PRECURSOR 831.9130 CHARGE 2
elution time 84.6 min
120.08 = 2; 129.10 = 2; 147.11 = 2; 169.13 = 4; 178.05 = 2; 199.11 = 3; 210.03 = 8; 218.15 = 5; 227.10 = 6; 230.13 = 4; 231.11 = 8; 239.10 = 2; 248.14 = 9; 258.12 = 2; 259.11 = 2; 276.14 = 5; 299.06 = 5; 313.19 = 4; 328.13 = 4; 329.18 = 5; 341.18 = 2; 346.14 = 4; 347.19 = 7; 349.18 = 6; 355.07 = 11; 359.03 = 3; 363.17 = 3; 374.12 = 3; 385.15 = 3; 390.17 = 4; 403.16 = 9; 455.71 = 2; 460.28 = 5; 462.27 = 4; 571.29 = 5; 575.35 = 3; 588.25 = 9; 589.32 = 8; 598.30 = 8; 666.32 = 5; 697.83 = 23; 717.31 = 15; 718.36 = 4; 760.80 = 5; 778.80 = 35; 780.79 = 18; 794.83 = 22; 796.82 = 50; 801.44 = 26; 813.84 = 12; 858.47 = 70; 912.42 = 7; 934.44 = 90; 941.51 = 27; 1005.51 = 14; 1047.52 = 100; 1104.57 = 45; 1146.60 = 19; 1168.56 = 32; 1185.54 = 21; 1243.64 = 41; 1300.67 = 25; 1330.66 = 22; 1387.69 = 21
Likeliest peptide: QFSGPVLTDEEIEAK
P(correct): 99%
Mods: none | Molecular formula: C73H115N17O27 | Calculated mass: 1661.8148 Da | Error: -2.0 ppm | Explained intensity: 43% | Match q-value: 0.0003 | Measured neutral mass: 1661.811 Da | Residues the ladder does not order: Q1-F2, T8-D9
Assigned peaks:
120.08 = 2 "immonium F"; 129.10 = 2 "y1-H2O"; 147.11 = 2 "y1"; 169.13 = 4 "n/a"; 178.05 = 2 "n/a"; 199.11 = 3 "n/a"; 210.03 = 8 "n/a"; 218.15 = 5 "y2"; 227.10 = 6 "n/a"; 230.13 = 4 "n/a"; 231.11 = 8 "n/a"; 239.10 = 2 "n/a"; 248.14 = 9 "a2"; 258.12 = 2 "b2-H2O"; 259.11 = 2 "b2-NH3"; 276.14 = 5 "b2"; 299.06 = 5 "n/a"; 313.19 = 4 "n/a"; 328.13 = 4 "n/a"; 329.18 = 5 "y3-H2O"; 341.18 = 2 "int SGPV"; 346.14 = 4 "b3-NH3"; 347.19 = 7 "y3"; 349.18 = 6 "n/a"; 355.07 = 11 "n/a"; 359.03 = 3 "n/a"; 363.17 = 3 "b3"; 374.12 = 3 "int DEE"; 385.15 = 3 "n/a"; 390.17 = 4 "n/a"; 403.16 = 9 "b4-NH3"; 455.71 = 2 "n/a"; 460.28 = 5 "y4"; 462.27 = 4 "n/a"; 571.29 = 5 "n/a"; 575.35 = 3 "n/a"; 588.25 = 9 "n/a"; 589.32 = 8 "y5"; 598.30 = 8 "b6-H2O"; 666.32 = 5 "n/a"; 697.83 = 23 "n/a"; 717.31 = 15 "n/a"; 718.36 = 4 "y6"; 760.80 = 5 "n/a"; 778.80 = 35 "n/a"; 780.79 = 18 "n/a"; 794.83 = 22 "n/a"; 796.82 = 50 "n/a"; 801.44 = 26 "n/a"; 813.84 = 12 "n/a"; 858.47 = 70 "n/a"; 912.42 = 7 "n/a"; 934.44 = 90 "y8"; 941.51 = 27 "n/a"; 1005.51 = 14 "n/a"; 1047.52 = 100 "y9"; 1104.57 = 45 "n/a"; 1146.60 = 19 "y10"; 1168.56 = 32 "n/a"; 1185.54 = 21 "b11-H2O"; 1243.64 = 41 "y11"; 1300.67 = 25 "y12"; 1330.66 = 22 "n/a"; 1387.69 = 21 "y13"

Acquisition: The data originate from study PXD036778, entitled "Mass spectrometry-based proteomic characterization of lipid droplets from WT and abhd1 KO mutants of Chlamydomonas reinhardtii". Taxonomy: Chlamydomonas reinhardtii. Lipid droplets were isolated from nitrogen-starved Chlamydomonas reinhardtii wild type and two abhd1 insertional knockout mutants. Label-free proteomics compares the LD protein composition between the mutants and wild type, with three replicates each. Conditions of this sample: material: isolated lipid droplets; treatment: nitrogen starvation; genotype: abhd1-1 knockout. Digest: trypsin. What were the spectra measured on? Q Exactive HF.